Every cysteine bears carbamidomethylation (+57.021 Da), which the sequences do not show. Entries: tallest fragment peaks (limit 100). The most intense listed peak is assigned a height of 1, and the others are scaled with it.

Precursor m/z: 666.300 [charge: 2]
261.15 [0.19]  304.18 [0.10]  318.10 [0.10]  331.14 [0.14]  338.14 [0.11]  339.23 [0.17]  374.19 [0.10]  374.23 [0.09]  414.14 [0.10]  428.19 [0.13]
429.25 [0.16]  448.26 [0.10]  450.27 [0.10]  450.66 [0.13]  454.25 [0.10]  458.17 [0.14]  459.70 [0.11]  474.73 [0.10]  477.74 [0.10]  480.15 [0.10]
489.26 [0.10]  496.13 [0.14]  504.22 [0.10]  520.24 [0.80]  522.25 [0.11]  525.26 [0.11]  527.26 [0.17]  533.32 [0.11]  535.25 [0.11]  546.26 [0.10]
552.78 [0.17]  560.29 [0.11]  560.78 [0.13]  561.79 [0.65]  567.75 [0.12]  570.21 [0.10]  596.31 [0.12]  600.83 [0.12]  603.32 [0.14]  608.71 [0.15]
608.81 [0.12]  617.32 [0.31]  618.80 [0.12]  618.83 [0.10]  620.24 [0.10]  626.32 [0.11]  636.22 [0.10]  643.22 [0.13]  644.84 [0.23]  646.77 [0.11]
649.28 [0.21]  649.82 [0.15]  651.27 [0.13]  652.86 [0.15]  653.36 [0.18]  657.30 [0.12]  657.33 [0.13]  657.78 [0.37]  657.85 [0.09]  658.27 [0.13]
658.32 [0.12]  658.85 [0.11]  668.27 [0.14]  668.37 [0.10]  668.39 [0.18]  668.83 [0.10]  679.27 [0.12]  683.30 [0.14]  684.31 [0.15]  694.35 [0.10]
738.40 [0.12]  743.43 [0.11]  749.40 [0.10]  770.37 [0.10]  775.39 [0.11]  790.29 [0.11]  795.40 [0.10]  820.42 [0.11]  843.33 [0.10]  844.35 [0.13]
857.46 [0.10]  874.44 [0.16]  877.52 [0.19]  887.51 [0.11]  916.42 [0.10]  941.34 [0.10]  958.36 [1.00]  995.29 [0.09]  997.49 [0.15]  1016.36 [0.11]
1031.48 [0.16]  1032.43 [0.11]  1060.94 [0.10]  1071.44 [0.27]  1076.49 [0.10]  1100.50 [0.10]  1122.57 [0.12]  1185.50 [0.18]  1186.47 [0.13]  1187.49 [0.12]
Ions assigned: 261.15 is y2; 304.18 is b2; 374.23 is y3; 489.26 is y4; 520.24 is b4; 649.28 is y5; 657.30 is precursor-H2O²⁺; 657.78 is precursor-NH3²⁺; 683.30 is b5; 843.33 is b6; 941.34 is b7-NH3; 958.36 is b7; 1071.44 is b8; 1185.50 is b9
Interpretation: RFTDYCDLNK [firm]
Modified residues: only the fixed ones; Molecular formula: C57H86N16O19S; Monoisotopic mass: 1330.5976 Da; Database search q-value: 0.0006; Order not fixed by the main ion series: R1-F2, T3-D4

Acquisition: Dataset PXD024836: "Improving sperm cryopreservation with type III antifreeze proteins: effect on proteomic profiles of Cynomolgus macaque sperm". Sample details: organism: Macaca fascicularis; material: sperm. Proteins were proteolysed with trypsin. Data acquired on timsTOF Pro.